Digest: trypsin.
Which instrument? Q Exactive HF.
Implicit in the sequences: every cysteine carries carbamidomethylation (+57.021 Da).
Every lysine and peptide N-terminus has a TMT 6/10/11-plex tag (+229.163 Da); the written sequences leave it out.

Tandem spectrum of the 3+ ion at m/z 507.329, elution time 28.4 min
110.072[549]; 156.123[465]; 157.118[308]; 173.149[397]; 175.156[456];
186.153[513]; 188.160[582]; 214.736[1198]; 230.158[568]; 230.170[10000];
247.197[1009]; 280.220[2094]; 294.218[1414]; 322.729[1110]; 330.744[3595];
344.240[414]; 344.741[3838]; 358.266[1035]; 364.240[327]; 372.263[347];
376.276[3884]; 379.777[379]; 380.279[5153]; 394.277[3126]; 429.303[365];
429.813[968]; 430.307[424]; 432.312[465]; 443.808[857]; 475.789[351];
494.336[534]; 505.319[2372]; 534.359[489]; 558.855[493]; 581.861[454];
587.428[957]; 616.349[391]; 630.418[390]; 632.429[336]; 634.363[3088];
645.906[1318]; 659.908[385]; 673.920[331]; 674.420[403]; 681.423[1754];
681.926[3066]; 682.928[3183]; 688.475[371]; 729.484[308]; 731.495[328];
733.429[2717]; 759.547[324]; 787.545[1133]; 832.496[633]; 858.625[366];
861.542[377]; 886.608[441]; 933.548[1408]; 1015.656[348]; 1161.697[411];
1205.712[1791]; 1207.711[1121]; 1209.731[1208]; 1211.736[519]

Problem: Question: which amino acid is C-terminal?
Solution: Lysine, symbol K.

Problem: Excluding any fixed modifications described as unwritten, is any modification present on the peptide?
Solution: No, there is none to report.

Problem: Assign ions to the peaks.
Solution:
376.28 y1
505.32 y2
634.36 y3
733.43 y4
832.50 y5
933.55 y6
587.43 b1
294.22 b1²⁺
688.48 b2
344.74 b2²⁺
787.55 b3
394.28 b3²⁺
886.61 b4
443.81 b4²⁺
1015.66 b5
358.27 y1-H2O
616.35 y3-H2O
759.55 a3
230.17 whole tag

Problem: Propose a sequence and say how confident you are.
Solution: KTVVEEK
P(correct): 0.99

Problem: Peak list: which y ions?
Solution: y1, y2, y3, y4, y5 and y6.